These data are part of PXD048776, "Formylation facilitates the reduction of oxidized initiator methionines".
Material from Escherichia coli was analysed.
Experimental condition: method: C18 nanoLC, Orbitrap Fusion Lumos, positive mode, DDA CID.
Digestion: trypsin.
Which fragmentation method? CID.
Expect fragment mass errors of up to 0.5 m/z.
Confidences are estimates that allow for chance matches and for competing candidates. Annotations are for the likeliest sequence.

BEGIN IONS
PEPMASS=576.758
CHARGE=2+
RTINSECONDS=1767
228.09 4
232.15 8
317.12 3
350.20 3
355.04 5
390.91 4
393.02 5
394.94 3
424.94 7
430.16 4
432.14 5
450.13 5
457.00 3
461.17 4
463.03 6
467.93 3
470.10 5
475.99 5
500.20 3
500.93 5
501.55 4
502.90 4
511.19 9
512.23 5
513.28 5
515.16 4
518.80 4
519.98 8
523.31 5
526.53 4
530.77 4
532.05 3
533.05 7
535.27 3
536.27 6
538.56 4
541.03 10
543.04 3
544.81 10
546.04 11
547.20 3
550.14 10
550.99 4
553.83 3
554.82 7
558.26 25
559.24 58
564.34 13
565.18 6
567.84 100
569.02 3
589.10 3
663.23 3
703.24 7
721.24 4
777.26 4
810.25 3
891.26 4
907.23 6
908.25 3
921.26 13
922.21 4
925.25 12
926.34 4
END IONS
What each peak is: 232.15 -> y2 +GR; 450.13 -> y3 +W[Dioxidation]; 564.34 -> y4 +N; 663.23 -> y5 +V; 810.25 -> y6 +M[Oxidation]; 925.25 -> y7 +D; 519.98 -> y8^2+ +N; 228.09 -> b2 +LN; 589.10 -> b5 +DM[Oxidation]V; 703.24 -> b6 +N; 921.26 -> b7 +W[Dioxidation]; 432.14 -> y3-18; 907.23 -> y7-18; 511.19 -> y8-18^2+; 567.84 -> precursor-18^2+; 565.18 -> y4 13C; 922.21 -> b7 13C; 926.34 -> y7 13C
Possible peptides:
1) LNDM[Oxidation]VNW[Dioxidation]GR [0.90]
Modified residues: oxidation on M4 and dioxidation on W7; Formula: C47H73N15O17S; Explained intensity: 42%; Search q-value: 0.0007; Protein match: NADH-quinone oxidoreductase subunit B (nuoB, P0AFC9); Position in protein: 42-50; Protein's organism: Escherichia coli; Observed mass: 1151.501 Da